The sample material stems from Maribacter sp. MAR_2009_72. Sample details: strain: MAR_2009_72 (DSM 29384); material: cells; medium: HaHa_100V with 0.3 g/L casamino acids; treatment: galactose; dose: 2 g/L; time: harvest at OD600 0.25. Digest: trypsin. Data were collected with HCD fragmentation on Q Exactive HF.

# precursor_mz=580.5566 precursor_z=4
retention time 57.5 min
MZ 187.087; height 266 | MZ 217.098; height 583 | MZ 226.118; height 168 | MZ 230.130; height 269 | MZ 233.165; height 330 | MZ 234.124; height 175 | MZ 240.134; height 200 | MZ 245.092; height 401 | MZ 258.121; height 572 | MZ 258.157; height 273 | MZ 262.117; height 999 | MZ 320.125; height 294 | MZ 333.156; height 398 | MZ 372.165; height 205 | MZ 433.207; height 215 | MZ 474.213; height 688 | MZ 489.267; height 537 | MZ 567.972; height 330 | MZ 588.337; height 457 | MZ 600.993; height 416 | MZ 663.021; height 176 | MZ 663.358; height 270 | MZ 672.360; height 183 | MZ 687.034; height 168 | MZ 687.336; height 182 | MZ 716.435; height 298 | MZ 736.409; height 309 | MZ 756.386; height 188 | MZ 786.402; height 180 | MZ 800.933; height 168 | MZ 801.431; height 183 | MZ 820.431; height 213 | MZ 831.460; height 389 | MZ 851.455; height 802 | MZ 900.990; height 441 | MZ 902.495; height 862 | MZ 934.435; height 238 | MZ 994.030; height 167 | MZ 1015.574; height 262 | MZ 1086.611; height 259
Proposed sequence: FNAWVTEKEQAIADKVGGLDK
ID confidence: confident, 99%
Calculated mass: 2318.1907 Da
Error: +2.9 ppm
Matched intensity: 69%
Bonds covered: 14 of 20
Annotation:
489.267: y5
588.337: y6
716.435: y7
831.460: y8
902.495: y9
1015.574: y10
1086.611: y11
672.360: y13^2+
736.409: y14^2+
800.933: y15^2+
851.455: y16^2+
567.972: y16^3+
900.990: y17^2+
600.993: y17^3+
994.030: y18^2+
663.021: y18^3+
262.117: b2
333.156: b3
663.358: y13-H2O^2+
245.092: b2-NH3
234.124: a2
230.130: internal-AW-CO
258.121: internal-AW
372.165: internal-NAW
801.431: y15^2+ isotope